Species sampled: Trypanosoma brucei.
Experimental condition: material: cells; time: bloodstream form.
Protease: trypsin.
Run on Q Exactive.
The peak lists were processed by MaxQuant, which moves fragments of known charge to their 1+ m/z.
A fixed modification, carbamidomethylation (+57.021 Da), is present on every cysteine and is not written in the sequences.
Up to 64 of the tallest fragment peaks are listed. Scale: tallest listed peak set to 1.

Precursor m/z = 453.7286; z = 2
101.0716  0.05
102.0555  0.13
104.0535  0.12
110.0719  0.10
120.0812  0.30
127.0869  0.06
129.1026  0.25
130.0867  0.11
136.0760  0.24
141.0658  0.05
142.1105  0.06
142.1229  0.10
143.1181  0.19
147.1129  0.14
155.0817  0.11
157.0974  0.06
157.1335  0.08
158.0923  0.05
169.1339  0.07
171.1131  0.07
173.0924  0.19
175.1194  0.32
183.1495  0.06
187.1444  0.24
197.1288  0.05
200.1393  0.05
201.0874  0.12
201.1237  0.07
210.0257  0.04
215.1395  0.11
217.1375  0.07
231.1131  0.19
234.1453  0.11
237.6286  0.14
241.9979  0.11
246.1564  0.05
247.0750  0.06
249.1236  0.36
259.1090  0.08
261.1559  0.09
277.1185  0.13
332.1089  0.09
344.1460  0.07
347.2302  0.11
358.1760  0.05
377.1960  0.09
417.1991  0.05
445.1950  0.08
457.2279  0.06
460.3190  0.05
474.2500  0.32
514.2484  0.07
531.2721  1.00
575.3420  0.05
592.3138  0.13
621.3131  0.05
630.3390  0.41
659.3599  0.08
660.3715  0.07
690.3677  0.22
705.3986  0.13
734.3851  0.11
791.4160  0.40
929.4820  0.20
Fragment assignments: 175.1194 [y1 +R], 246.1564 [y2 +A], 377.1960 [y3 +M], 474.2500 [y4 +P], 237.6286 [y4++], 531.2721 [y5 +G], 630.3390 [y6 +V], 277.1185 [b2 +EF], 158.0923 [y1-NH3], 457.2279 [y4-NH3], 514.2484 [y5-NH3], 259.1090 [b2-H2O], 358.1760 [b3-H2O], 102.0555 [a1], 249.1236 [a2], 127.0869 [int. GP-CO], 129.1026 [int. VG-CO], 155.0817 [int. GP], 157.0974 [int. VG], 104.0535 [imm(M)], 120.0812 [imm(F)]
ID: EFVGPMAR 99%
Modifications: none
Calculated mass: 905.4429 Da
Mass error: -0.3 ppm
Intensity explained: 47%
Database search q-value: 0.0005